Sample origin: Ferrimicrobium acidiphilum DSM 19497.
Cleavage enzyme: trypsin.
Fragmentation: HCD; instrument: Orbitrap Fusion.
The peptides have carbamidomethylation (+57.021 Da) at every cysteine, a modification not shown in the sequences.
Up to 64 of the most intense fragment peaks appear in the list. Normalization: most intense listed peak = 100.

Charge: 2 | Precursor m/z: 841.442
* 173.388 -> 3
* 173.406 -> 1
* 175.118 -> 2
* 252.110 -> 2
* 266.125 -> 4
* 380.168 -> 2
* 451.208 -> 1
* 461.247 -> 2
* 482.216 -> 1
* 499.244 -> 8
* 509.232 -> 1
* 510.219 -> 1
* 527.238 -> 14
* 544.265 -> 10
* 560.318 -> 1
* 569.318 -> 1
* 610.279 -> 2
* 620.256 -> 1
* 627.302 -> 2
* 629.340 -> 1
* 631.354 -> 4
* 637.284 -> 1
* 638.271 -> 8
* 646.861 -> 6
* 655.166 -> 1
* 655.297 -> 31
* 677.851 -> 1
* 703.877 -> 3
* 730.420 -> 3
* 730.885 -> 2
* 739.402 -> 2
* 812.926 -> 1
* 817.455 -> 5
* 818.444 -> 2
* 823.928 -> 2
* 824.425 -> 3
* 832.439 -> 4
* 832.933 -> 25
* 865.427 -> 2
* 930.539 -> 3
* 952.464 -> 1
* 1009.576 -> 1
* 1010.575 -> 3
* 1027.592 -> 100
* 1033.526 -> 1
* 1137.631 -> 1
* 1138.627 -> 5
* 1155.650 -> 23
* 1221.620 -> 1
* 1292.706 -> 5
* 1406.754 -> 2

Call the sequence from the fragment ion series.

With a charge of 2+, the precursor at m/z 841.442 amounts to 1680.869 Da as a neutral molecule.

The y series is read from the C-terminus and starts from water plus a proton (19.018):
y1 175.118: +156.100 = R
y ion 461.247: +286.129 = a gap of unknown composition
y ion 560.318: +99.071 = V
y ion 631.354: +71.036 = A
y ion 730.420: +99.066 = V
y ion 817.455: +87.035 = S
y ion 930.539: +113.084 = L/I
y ion 1027.592: +97.053 = P
y ion 1155.650: +128.058 = Q
y ion 1292.706: +137.056 = H
y ion 1406.754: +114.048 = N
Last y ion to whole peptide (MH+): 275.12 = a gap, perhaps F + Q, or K + M(+15.99)

Starting from a proton (1.007), the b series reads from the N-terminus:
b ion 527.238: +526.231 = a gap of unknown composition
b ion 655.297: +128.059 = Q
b ion 865.427: +210.130 = a gap, perhaps L/I + P
b ion 952.464: +87.037 = S

Combined: {275.12}NHQPLSVAV{286.129}R. These steps give only the mass of each gap. L = Leu or Ile.

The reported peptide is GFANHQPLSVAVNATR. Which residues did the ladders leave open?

275.12 Da is GFA, whose residues add up to 275.127.
286.129 Da is NAT, whose residues add up to 286.128.
Its calculated mass is 1680.870 Da, and the precursor gives 1680.869.

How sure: 99%
Peak annotations: y(10)+ = 1027.59, b(6)+ = 655.30, parent-NH3++ = 832.93, y(11)+ = 1155.65, b(5)+ = 527.24, b(6)-NH3+ = 638.27, a(5)+ = 499.24, y(12)++ = 646.86, y(8)+ = 817.46, y(12)+ = 1292.71, y(11)-NH3+ = 1138.63, int HQ = 266.13, y(6)+ = 631.35, parent-H2O++ = 832.44, y(9)+ = 930.54, y(10)-NH3+ = 1010.58, y(13)++ = 703.88, y(7)+ = 730.42, y(14)++ = 739.40, y(1)+ = 175.12, b(8)+ = 865.43, y(4)+ = 461.25, int NH = 252.11, a(6)+ = 627.30, int NHQ = 380.17, y(13)+ = 1406.75, y(14)-NH3++ = 730.89, y(10)-H2O+ = 1009.58, y(5)+ = 560.32, b(6)-H2O+ = 637.28, y(11)-H2O++ = 569.32, int ANHQ = 451.21, b(5)-H2O+ = 509.23, y(11)-H2O+ = 1137.63, y(15)++ = 812.93, b(9)+ = 952.46, b(10)-H2O+ = 1033.53